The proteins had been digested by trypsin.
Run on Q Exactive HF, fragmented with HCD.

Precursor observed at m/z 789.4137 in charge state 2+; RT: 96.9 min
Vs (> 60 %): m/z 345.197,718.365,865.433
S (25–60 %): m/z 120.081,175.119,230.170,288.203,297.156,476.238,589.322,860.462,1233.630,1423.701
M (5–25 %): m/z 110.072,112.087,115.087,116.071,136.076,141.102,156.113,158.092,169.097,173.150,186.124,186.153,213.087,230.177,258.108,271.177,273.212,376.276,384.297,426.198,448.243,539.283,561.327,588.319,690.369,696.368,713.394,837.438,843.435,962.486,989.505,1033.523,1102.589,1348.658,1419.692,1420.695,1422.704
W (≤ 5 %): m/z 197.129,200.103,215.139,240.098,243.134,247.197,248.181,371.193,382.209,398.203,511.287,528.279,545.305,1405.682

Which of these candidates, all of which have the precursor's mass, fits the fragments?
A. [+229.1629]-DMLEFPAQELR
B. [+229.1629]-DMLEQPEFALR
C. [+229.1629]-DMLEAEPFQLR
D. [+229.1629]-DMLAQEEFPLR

Option: A; peptide: [+229.1629]-DMLEFPAQELR. Matched b and y ions by option: 15 for A, 10 for B, 10 for C and 8 for D.

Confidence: 99%
Matched peaks:
- b4, 718.37
- b1, 345.20
- b5, 865.43
- y1, 175.12
- y2, 288.20
- cleaved tag, 230.17
- b2, 476.24
- b3, 589.32
- y7, 860.46
- y10, 1233.63
- immonium F, 120.08
- int PAQ, 297.16
- y6, 713.39
- a2, 448.24
- int PAQE, 426.20
- a5, 837.44
- y1-NH3, 158.09
- a4, 690.37
- a3, 561.33
- y9, 1102.59
- y8, 989.51
- int PA, 169.10
- y6-NH3, 696.37
- b7, 1033.52
- int QE, 258.11
- y2-NH3, 271.18
- y7-NH3, 843.44
- immonium R-NH3, 112.09
- int PA-CO, 141.10
- int PAQEL, 539.28
- b6, 962.49
- int QE-H2O, 240.10
- int AQ, 200.10
- y4-NH3, 528.28
- int LE-CO, 215.14
- int LE, 243.13
- y4, 545.31
- int QEL, 371.19